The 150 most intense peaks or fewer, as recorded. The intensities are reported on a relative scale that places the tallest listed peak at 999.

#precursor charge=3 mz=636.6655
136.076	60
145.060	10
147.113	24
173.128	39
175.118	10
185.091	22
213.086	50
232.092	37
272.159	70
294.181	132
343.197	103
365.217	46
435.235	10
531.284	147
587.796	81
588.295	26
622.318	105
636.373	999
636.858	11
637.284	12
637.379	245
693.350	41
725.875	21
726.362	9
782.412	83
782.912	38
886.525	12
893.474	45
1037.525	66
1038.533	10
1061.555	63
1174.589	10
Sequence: SGSILYIHGFNSSPLSTK (probable)
PTMs: none; Chemical formula: C86H134N22O27; Monoisotopic mass: 1906.9789 Da; Precursor mass error: -2.2 ppm; Explained intensity: 18%; Protein match: Esterase (PP_4916, Q88DB1); Protein's organism: Pseudomonas putida; Measured neutral mass: 1906.975 Da
Peak labels: y1 = 147.113, y10 = 1037.525, y11 = 1174.589, y11²⁺ = 587.796, y13²⁺ = 725.875, y14²⁺ = 782.412, b2 = 145.060, b3 = 232.092, immonium Y = 136.076, y11²⁺ iso1 = 588.295, y14²⁺ iso1 = 782.912, y10 iso1 = 1038.533

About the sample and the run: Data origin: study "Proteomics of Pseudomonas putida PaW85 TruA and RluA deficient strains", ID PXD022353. Sample origin: Pseudomonas putida KT2440. Sample details: strain: PaW85 (KT2440 isogenic); material: whole cells; genotype: wild type; medium: M9 glucose + casamino acids; time: mid-log phase. Digested with trypsin. The measurements were made on LTQ Orbitrap XL.